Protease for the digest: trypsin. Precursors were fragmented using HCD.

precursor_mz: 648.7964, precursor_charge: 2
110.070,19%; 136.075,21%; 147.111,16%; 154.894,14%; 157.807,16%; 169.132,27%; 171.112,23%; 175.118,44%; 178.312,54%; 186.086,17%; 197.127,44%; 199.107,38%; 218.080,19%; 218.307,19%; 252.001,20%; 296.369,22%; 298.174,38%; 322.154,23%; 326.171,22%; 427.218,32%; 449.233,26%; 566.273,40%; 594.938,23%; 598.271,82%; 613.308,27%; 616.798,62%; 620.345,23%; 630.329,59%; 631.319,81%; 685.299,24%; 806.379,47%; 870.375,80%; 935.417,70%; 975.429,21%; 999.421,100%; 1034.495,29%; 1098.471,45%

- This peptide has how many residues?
  Its length is 11 residues.

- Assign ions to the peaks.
  y1 +R 175.118
y2 +M(ox) 322.154
y4 +FE 598.271
y5 +S 685.299
y7 +GQ 870.375
y8 +E 999.421
y9 +V 1098.471
b2 +TP 199.107
b3 +V 298.174
b4 +E 427.218
b9 975.429
y7-CH4SO 806.379
y8-CH4SO 935.417
a2 171.112
p-CH4SO++ 616.798
int(PV-CO) 169.132
int(GQ) 186.086
int(PV) 197.127
int(PVE) 326.171

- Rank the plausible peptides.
  TPVEGQSFEM(ox)R (confident)

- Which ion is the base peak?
  The m/z 999.421 peak is y8, meaning the last 8 residues (EGQSFEMR), charge 1+.